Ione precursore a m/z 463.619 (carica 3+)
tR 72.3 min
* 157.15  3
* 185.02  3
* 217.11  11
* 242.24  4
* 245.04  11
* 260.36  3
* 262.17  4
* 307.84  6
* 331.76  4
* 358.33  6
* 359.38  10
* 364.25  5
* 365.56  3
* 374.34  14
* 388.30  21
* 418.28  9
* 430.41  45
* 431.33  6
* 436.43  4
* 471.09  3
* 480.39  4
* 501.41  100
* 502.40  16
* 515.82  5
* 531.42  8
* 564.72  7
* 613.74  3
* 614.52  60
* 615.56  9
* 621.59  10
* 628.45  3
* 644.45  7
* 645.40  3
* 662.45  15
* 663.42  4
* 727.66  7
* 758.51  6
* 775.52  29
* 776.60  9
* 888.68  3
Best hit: FNRPFLIAAVLK - 0.99
Modifications: none
Elemental formula: C68H109N17O14
Intensity explained: 83%
Cleavages seen: 9 of 11
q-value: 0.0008
Protein: Uncharacterized protein (LOC101111083, A0AC11BDC5)
Taxon: Ovis aries
Matched peaks:
260.36  y2+
359.38  y3+
430.41  y4+
501.41  y5+
614.52  y6+
307.84  y6++
727.66  y7+
364.25  y7++
621.59  y11++
262.17  b2+
418.28  b3+
662.45  b5+
331.76  b5++
775.52  b6+
388.30  b6++
888.68  b7+
480.39  b8++
515.82  b9++
242.24  y2-H2O+
644.45  b5-H2O+
758.51  b6-NH3+
431.33  y4+ iso1
502.40  y5+ iso1
615.56  y6+ iso1
663.42  b5+ iso1
776.60  b6+ iso1

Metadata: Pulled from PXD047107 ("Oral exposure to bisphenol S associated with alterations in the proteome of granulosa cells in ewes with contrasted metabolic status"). This one is from Ovis aries. The sample: strain: Ile-de-France; material: granulosa cells from preovulatory follicles; fraction: gel band 2. The sample was digested using trypsin. Source instrument: LTQ Orbitrap Velos. Fragment m/z values are accurate only to about 0.5.